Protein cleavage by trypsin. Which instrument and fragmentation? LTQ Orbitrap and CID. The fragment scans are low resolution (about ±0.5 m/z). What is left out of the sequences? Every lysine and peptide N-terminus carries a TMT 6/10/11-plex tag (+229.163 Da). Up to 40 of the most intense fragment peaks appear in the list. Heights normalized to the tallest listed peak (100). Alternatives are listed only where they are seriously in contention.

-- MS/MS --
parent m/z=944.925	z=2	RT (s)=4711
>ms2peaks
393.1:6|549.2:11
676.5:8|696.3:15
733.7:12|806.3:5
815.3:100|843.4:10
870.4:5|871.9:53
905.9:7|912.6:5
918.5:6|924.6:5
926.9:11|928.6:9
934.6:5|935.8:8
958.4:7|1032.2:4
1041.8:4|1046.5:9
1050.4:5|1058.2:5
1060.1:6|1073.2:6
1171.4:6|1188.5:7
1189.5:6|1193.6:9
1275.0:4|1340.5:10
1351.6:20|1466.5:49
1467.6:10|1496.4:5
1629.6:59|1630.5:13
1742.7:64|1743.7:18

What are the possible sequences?
YGVFFDDDYDYLQ
Probability: 0.99

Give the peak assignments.
b1 = 393.1, b3 = 549.2, b4 = 696.3, a5 = 815.3, b5 = 843.4, precursor-H2O^2 = 935.8, b6 = 958.4, y8 = 1046.5, b8 = 1188.5, b8+i = 1189.5, y9 = 1193.6, y10 = 1340.5, b9 = 1351.6, b10 = 1466.5, b10+i = 1467.6, y12 = 1496.4, b11 = 1629.6, b11+i = 1630.5, b12 = 1742.7, b12+i = 1743.7

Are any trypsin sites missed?
There are none.

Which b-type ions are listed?
b1, b3, b4, b5, b6, b8, b9, b10, b11 and b12.

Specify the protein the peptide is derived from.
Protein LTV1 homolog (LTV1, Q96GA3), residues 58 to 70.

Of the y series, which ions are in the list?
y8, y9, y10 and y12.